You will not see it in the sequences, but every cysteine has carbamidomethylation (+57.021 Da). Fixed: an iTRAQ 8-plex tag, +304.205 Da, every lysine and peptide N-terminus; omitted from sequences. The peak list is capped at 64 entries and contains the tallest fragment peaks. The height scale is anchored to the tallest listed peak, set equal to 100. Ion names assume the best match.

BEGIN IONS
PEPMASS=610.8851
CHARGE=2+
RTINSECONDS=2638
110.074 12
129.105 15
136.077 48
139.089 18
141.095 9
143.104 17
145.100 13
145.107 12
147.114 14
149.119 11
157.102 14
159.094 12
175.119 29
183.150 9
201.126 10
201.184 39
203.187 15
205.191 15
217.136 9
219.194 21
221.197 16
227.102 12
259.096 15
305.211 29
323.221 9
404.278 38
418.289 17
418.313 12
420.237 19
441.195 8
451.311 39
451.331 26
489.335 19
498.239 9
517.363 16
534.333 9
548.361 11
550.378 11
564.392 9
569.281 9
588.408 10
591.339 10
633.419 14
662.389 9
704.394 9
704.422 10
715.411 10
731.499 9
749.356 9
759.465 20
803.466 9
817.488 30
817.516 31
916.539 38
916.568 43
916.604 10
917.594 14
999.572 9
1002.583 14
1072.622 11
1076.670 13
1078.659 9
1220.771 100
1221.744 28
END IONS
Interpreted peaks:
175.12  y1 +R
591.34  y5
704.42  y6 +L
817.49  y7 +L
404.28  b1 +V
517.36  b2 +L
731.50  b4 +LT
1220.77  parent
305.21  whole tag
Leading candidate: VLLTMIAR, probability 0.90
Modifications: only the fixed ones
Monoisotopic mass: 1219.7629 Da
Bonds covered: 5 of 7
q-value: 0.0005
Measured neutral mass: 1219.756 Da
Order not shown by the fragments: M5-A7

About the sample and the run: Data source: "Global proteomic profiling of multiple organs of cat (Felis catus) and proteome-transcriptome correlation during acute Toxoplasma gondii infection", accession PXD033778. This sample is of Felis catus origin. Sample details: time: 7 days post-infection. Digestion was done with trypsin. The mass spectrometer was TripleTOF 5600.